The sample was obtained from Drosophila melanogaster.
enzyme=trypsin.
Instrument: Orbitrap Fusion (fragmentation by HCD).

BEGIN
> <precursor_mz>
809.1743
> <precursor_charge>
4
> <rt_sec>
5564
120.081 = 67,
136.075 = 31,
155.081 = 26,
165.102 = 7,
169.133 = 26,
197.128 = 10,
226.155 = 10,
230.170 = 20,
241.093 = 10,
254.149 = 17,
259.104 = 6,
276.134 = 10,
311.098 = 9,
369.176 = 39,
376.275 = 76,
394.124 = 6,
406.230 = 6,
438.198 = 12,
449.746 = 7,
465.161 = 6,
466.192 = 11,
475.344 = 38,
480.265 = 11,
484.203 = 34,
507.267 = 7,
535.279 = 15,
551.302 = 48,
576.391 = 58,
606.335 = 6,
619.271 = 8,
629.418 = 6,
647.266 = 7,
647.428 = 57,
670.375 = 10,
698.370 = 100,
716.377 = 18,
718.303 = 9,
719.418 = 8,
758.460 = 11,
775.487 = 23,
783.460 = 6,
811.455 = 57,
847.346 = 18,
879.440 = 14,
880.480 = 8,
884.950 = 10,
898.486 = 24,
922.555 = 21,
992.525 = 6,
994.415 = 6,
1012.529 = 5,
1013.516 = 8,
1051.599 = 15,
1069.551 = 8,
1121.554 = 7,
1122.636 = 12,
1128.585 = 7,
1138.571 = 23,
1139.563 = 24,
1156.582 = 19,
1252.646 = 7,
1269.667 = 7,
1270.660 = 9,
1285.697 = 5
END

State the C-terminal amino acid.
K (lysine).

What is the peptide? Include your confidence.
{"(+229.16)-SYAFLSNGSLPVPGVDDYAEFQATVK(+229.16)": "almost certain"}

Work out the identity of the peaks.
120.08 [F immonium] | 136.08 [Y immonium] | 155.08 [PG internal] | 169.13 [PV-CO internal] | 197.13 [PV internal] | 230.17 [cleaved tag] | 241.09 [SNG-H2O internal] | 254.15 [VPG internal] | 259.10 [SNG internal] | 276.13 [FQ internal] | 369.18 [PGVD internal] | 376.28 [y1] | 394.12 [DDY internal] | 465.16 [DDYA internal] | 475.34 [y2] | 480.27 [b2] | 484.20 [PGVDD internal] | 551.30 [b3] | 576.39 [y3] | 629.42 [y4-H2O] | 647.27 [PGVDDY internal] | 647.43 [y4] | 670.38 [a4] | 698.37 [b4] | 758.46 [y5-NH3] | 775.49 [y5] | 783.46 [a5] | 811.46 [b5] | 880.48 [b6-H2O] | 884.95 [y14²⁺] | 898.49 [b6] | 922.56 [y6] | 1012.53 [b7] | 1051.60 [y7] | 1069.55 [b8] | 1122.64 [y8] | 1128.59 [a9] | 1138.57 [b9-H2O] | 1139.56 [b9-NH3] | 1156.58 [b9] | 1252.65 [b10-NH3] | 1269.67 [b10] | 1285.70 [y9]

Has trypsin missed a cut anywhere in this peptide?
No missed cleavages.

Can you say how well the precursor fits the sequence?
Against the calculated m/z of 809.1747, the error is -0.5 ppm.

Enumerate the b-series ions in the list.
b2, b3, b4, b5, b6, b7, b8, b9 and b10.

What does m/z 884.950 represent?
For m/z 884.950, the assignment is y14²⁺: the last 14 residues (PGVDDYAEFQATVK), charge 2+.